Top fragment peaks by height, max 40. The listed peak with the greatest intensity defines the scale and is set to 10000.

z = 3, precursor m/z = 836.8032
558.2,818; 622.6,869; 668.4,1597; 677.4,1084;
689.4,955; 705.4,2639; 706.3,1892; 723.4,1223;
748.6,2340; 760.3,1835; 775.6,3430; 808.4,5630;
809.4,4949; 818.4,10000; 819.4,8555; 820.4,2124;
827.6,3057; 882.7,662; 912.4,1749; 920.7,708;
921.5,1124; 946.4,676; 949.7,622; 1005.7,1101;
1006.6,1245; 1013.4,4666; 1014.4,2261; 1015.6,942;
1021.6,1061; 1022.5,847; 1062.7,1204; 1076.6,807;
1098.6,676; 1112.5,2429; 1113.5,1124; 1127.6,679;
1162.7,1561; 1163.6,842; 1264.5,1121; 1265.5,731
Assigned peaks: 668.4 -> y6 | 748.6 -> b13 2+ | 775.6 -> y20 3+ | 882.7 -> y15 2+ | 912.4 -> y8 | 920.7 -> b16 2+ | 1013.4 -> y9 | 1014.4 -> y9 iso1 | 1062.7 -> y18 2+ | 1112.5 -> y10 | 1113.5 -> y10 iso1 | 1162.7 -> y20 2+ | 1264.5 -> b11 | 1265.5 -> b11 iso1
Peptide matches:
* LAAELNK[Label:2H(4)]FMLEK[Label:2H(4)]VTEDTSSVLR[Label:13C(6)], probability 99%
Chemical formula: C103[13C]6H176[2H]8N28O36S | Mass error: +1.0 ppm | Backbone bonds with an ion: 8 of 21 | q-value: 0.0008 | Protein: Propionyl-CoA carboxylase alpha chain, mitochondrial (PCCA, P05165) | Location: 642-663

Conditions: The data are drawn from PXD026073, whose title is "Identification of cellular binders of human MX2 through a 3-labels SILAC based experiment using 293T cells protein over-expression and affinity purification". The biological source of the sample is Homo sapiens. Sample conditions: strain: 293T; material: cell lysate; extract: streptavidin affinity purification. Proteins were cut into peptides with trypsin. Mass spectrometer used: LTQ Orbitrap Velos. MS2 resolution: low (0.5 m/z tolerance).